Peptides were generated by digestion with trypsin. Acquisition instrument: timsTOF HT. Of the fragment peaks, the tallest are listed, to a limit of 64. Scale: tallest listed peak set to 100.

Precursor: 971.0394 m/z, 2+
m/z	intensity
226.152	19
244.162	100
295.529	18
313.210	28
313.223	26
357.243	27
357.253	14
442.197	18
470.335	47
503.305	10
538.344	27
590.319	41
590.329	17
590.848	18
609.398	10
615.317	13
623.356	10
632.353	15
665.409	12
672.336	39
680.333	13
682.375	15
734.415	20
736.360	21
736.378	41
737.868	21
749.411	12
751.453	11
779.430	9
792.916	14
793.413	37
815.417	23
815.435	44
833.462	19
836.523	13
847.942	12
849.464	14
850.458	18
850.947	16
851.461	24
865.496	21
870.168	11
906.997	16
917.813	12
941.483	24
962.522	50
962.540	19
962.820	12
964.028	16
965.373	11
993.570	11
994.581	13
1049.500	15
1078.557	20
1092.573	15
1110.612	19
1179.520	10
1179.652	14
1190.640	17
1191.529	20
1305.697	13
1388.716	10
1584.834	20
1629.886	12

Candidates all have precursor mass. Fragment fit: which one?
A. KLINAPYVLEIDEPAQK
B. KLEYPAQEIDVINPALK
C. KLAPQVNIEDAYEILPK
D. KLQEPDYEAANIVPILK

Answer: C
Matching the b and y ions to the spectrum gives 2 for A, 2 for B, 17 for C and 4 for D.

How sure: 0.99
Matched peaks:
244.16 → y2
313.22 → b3
357.25 → y3
470.34 → y4
538.34 → b5
590.32 → b11++
734.42 → b7-NH3
736.38 → b13++
751.45 → b7
792.92 → b14++
833.46 → y7
849.46 → b15++
850.46 → y15++
907.00 → y16++
962.52 → precursor-NH3++
993.57 → b9
994.58 → b9 isotope
1179.65 → b11
1190.64 → y10
1584.83 → b14